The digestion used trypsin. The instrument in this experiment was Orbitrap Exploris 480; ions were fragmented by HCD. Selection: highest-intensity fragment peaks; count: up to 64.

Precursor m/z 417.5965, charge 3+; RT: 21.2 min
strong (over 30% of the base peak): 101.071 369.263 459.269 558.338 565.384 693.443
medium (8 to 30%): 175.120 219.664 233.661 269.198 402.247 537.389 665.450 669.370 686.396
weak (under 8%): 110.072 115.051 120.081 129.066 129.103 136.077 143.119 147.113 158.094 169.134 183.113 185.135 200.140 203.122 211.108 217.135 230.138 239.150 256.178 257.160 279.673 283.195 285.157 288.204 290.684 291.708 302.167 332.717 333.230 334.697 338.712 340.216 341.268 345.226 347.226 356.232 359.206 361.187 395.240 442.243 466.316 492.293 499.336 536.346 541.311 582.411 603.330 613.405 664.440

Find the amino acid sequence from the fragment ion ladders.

The precursor appears at m/z 417.5965 with charge 3+; its neutral mass is 1249.768 Da.

In the y series, reading runs from the C-terminus and begins at water plus a proton (19.018):
y1 175.120: +156.102 = R
y2 288.204: +113.084 = L/I
y3 345.226: +57.022 = G
y4 402.247: +57.021 = G
y5 459.269: +57.022 = G
y6 558.338: +99.069 = V
y7 686.396: +128.058 = Q
Last y -> MH+ (whole peptide): 564.38 = a gap, left open

b ladder, read from the N-terminal end, beginning with a proton (1.007):
b2 256.178: +255.171 = a gap that could be R + V
b3 369.263: +113.085 = L/I
b4 466.316: +97.053 = P
b5 565.384: +99.068 = V
b6 693.443: +128.059 = Q

So far the sequence reads [255.171]LPVQVGGGLR, with masses in place of the unread parts. L stands for leucine or isoleucine, which have the same mass.

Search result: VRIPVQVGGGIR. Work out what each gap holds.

The gap of 255.171 is VR, calculated 255.170.
The peptide's calculated mass is 1249.762 Da.

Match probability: 0.99
Ions assigned:
mz,ion
101.071,imm(Q)
115.051,int. GG
158.094,y1-NH3
175.120,y1
185.135,b3++
230.138,y5++
233.661,b4++
239.150,b2-NH3
256.178,b2
279.673,y6++
283.195,b5++
285.157,int. QVG
288.204,y2
338.712,b6-NH3++
341.268,a3
345.226,y3
347.226,b6++
369.263,b3
402.247,y4
442.243,y5-NH3
459.269,y5
466.316,b4
537.389,a5
541.311,y6-NH3
558.338,y6
565.384,b5
665.450,a6
669.370,y7-NH3
686.396,y7
693.443,b6